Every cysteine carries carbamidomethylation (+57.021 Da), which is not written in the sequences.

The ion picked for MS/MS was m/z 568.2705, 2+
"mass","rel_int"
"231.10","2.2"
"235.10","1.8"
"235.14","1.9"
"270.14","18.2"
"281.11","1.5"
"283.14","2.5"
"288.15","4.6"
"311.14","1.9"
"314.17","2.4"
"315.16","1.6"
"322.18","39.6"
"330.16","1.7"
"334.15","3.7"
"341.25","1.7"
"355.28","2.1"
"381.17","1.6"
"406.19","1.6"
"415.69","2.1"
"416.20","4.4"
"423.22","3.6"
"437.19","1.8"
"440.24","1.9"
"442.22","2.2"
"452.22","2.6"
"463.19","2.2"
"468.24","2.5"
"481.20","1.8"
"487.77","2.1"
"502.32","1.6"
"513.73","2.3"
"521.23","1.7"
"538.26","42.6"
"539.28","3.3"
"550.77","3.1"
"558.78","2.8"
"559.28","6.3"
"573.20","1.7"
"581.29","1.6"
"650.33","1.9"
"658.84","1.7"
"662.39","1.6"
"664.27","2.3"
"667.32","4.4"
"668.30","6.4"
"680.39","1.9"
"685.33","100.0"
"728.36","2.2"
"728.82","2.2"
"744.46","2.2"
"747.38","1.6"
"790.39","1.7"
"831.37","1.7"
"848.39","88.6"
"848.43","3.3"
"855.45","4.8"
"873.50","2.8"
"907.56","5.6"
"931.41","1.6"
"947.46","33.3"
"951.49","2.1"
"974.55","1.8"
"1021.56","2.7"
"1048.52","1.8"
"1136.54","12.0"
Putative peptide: STVYFTDFR (0.99)
Chemical formula: C53H74N12O16; Share of listed intensity explained: 74%; Measured neutral mass: 1134.526 Da; Order taken from the database: T6-D7, F8-R9
Matched peaks: y2 +FR = 322.18 | y4 +TD = 538.26 | y5 +F = 685.33 | y6 +Y = 848.39 | y7 +V = 947.46 | y8 +T = 1048.52 | b3 +STV = 288.15 | y4-NH3 = 521.23 | y5-H2O = 667.32 | y5-NH3 = 668.30 | y6-NH3 = 831.37 | y6-H2O++ = 415.69 | b3-H2O = 270.14 | p-H2O++ = 559.28

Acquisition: The peptides come from proteins digested with trypsin.